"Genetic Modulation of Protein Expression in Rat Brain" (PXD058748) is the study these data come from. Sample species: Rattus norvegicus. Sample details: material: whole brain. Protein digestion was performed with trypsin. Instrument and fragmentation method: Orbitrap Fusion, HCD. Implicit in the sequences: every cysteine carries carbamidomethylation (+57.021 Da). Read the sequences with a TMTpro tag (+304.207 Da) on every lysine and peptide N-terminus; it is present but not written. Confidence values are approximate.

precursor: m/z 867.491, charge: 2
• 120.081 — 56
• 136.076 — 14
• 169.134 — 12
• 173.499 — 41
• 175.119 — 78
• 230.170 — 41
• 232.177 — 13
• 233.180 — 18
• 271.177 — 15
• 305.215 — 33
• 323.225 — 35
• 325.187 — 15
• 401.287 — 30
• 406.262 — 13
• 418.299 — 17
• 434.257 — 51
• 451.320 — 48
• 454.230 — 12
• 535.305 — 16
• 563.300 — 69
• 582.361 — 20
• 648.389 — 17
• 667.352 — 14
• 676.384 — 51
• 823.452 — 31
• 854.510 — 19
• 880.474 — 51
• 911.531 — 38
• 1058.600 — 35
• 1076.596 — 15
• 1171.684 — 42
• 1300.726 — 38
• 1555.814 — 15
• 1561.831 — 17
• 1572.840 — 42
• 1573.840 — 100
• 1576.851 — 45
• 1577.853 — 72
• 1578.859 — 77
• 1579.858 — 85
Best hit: EEIFGPVQEILR
Est. probability: 99%
Modifications: only the fixed ones; Formula: C73[13C]7H129N17[15N]2O23; Calculated mass: 1732.9684 Da; Species: Rattus norvegicus; Measured neutral mass: 1732.967 Da; Residues the ladder does not order: P6-V7, Q8-E9
Peak identities: 120.08 is Imm-F, 175.12 is y1, 271.18 is y2-NH3, 305.22 is tag ion, 325.19 is int(PVQ), 401.29 is y3, 406.26 is a1, 434.26 is b1, 454.23 is int(PVQE), 535.31 is a2, 563.30 is b2, 648.39 is a3, 676.38 is b3, 823.45 is b4, 854.51 is y7, 880.47 is b5, 911.53 is y8, 1058.60 is y9, 1076.60 is b7, 1171.68 is y10, 1300.73 is y11